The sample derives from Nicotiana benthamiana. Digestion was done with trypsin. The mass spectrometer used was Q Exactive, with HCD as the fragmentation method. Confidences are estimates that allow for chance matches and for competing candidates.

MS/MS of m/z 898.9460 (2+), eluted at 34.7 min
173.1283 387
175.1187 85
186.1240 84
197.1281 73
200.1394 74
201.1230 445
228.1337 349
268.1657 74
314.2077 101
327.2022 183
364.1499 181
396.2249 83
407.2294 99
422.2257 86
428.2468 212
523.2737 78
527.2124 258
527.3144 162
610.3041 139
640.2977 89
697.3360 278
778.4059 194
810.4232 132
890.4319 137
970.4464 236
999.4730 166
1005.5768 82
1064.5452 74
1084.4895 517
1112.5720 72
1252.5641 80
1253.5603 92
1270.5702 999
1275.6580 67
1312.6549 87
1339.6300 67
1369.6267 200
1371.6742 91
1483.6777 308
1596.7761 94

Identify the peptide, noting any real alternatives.
TVINVWNC[Carbamidomethyl]LSSTSSTK
Reliability: 99%
Not ruled out: -

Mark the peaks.
- a2, 173.1283
- internal IN-CO, 200.1394
- b2, 201.1230
- internal IN, 228.1337
- b3, 314.2077
- internal VIN, 327.2022
- y4, 422.2257
- b4, 428.2468
- y5, 523.2737
- b5, 527.3144
- y6, 610.3041
- y7, 697.3360
- y8, 810.4232
- p-NH3^2, 890.4319
- y9, 970.4464
- y10, 1084.4895
- y11-H2O, 1252.5641
- y11-NH3, 1253.5603
- y11, 1270.5702
- y12, 1369.6267
- y13, 1483.6777
- y14, 1596.7761

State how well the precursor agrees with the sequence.
Against the calculated m/z of 898.9460, the error is 0.0 ppm.